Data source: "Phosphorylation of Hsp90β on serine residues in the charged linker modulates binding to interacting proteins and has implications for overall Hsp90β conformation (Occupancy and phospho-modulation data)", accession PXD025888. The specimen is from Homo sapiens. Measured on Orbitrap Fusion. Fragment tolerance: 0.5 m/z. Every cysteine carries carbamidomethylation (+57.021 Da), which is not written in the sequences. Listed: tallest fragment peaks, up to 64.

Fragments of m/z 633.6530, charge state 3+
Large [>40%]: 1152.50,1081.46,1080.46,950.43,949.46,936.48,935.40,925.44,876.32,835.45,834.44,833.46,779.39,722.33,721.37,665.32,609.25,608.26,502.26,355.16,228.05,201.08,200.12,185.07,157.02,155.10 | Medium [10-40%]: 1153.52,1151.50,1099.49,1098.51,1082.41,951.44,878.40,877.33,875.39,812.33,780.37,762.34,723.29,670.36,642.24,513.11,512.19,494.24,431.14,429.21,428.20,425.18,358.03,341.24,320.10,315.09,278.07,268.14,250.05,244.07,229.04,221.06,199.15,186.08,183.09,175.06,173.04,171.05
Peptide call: IAQDLEMYGVNYFSIK(+8)
Posterior probability: 99%
Could also be: n/a
Modifications: a heavy SILAC label on K16
Monoisotopic mass: 1897.9375 Da
Error: -0.2 ppm
Matched intensity: 29%
Bonds covered: 12 of 15
Protein: Moesin (MSN, P26038)
Protein positions: 194-209
Organism: Homo sapiens
Observed mass: 1897.937 Da
Order not fixed by the main ion series: I1-A2, Q3-D4, L5-E6
Labelled peaks:
y1: 155.10
b2: 185.07
y2-H2O: 250.05
y2: 268.14
y3: 355.16
b4: 428.20
y4: 502.26
y5: 665.32
b6: 670.36
y6-NH3: 762.34
y6: 779.39
y6 13C: 780.37
y7: 878.40
y8: 935.40
y8 13C: 936.48
y9: 1098.51
y9 13C: 1099.49